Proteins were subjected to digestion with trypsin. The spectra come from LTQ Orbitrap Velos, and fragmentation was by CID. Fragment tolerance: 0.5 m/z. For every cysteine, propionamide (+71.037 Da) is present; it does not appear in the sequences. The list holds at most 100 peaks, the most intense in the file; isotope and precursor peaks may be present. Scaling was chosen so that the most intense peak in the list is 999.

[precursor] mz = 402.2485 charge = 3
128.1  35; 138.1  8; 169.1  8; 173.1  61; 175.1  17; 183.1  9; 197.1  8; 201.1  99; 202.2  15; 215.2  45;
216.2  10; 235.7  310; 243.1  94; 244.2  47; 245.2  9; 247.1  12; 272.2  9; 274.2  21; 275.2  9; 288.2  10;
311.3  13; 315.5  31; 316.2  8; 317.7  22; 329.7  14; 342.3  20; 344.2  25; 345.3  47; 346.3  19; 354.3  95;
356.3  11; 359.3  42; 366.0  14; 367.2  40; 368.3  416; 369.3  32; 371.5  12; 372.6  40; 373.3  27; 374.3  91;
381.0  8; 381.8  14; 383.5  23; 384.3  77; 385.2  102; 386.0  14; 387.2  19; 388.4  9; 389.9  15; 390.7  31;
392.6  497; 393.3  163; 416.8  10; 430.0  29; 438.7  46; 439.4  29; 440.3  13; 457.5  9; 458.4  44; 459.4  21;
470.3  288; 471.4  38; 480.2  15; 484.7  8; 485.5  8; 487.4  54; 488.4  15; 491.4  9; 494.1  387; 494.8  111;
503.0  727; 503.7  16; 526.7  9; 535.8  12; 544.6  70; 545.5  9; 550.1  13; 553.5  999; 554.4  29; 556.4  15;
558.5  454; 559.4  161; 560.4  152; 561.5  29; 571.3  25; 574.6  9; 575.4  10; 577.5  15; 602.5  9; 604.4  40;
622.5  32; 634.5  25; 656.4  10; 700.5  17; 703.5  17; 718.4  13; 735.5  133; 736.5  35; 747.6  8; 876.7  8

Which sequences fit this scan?
VTQELFIVKK - confident

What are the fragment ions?
y9^2: 553.5
y8^2: 503.0
y4-17: 470.3
b2: 201.1
y3: 374.3
a2: 173.1
y4: 487.4
y7^2: 438.7
b4: 458.4
y4-17+i: 471.4
y5: 634.5
b5: 571.3
y5^2: 317.7
y4+i: 488.4

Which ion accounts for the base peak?
The signal at m/z 553.5 is annotated y9^2: the last 9 residues (TQELFIVKK), charge 2+.

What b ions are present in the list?
b2, b4 and b5.

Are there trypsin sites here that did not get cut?
1 skipped, after K9.

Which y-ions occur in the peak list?
y3, y4, y5, y7, y8 and y9.